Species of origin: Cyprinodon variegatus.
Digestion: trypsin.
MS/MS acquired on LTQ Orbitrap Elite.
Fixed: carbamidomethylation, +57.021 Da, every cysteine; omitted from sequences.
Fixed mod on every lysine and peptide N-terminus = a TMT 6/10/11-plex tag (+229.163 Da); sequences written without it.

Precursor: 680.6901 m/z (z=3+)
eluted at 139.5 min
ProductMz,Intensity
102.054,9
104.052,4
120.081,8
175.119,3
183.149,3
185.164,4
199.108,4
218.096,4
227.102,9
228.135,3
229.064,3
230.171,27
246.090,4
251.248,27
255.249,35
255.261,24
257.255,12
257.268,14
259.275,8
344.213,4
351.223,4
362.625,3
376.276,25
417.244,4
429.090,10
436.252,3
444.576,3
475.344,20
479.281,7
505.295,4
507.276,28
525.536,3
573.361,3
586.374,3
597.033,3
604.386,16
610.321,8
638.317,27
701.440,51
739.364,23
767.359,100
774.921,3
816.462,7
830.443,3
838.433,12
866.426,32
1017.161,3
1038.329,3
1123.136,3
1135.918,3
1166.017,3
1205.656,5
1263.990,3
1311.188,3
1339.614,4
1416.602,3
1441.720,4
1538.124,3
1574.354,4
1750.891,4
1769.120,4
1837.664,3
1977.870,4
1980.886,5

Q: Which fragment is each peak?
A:
- imm. E, 102.054
- imm. M, 104.052
- PE-CO internal, 199.108
- NM-CO internal, 218.096
- PE internal, 227.102
- IN internal, 228.135
- whole tag, 230.171
- NM internal, 246.090
- b2, 344.213
- y4²⁺, 351.223
- y1, 376.276
- y2, 475.344
- a3, 479.281
- b3, 507.276
- y3-H2O, 586.374
- y3, 604.386
- a4, 610.321
- b4, 638.317
- y4, 701.440
- a5, 739.364
- b5, 767.359
- y5, 816.462
- a6, 838.433
- b6, 866.426
- b10, 1339.614

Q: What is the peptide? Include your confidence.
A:
1. GGYMEVINMDPEVK, 0.99